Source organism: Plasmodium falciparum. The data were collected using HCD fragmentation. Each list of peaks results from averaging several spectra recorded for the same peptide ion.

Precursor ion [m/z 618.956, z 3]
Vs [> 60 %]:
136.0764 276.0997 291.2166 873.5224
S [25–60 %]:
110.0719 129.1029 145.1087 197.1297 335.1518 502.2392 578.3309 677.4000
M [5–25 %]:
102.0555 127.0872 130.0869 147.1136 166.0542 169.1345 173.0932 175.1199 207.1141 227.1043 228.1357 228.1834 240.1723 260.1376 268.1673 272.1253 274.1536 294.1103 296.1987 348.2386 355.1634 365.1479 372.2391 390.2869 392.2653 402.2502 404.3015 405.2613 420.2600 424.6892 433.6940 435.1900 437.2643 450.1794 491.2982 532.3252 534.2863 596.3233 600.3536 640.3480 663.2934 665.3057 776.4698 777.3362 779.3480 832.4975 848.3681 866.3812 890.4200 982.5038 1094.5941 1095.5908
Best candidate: [+144.1021]-ENNYNSVINNVDC[+57.0215]R
Confidence in the match: 0.99
PTMs: an iTRAQ 4-plex tag on the N-terminus and carbamidomethylation on C13
Chemical formula: C72[13C]3H119N24[15N]O28S
Calculated monoisotopic mass: 1853.8448 Da
Intensity explained: 31%
Bonds covered: 11 of 13
Explained peaks: imm E at 102.0555; imm Y at 136.0764; cleaved tag at 145.1087; y1 at 175.1199; b1 at 274.1536; y2 at 335.1518; YNS internal at 365.1479; y3 at 450.1794; b3 at 502.2392; y5 at 663.2934; b4 at 665.3057; y6 at 777.3362; b5 at 779.3480; b6-H2O at 848.3681; b6 at 866.3812; y7 at 890.4200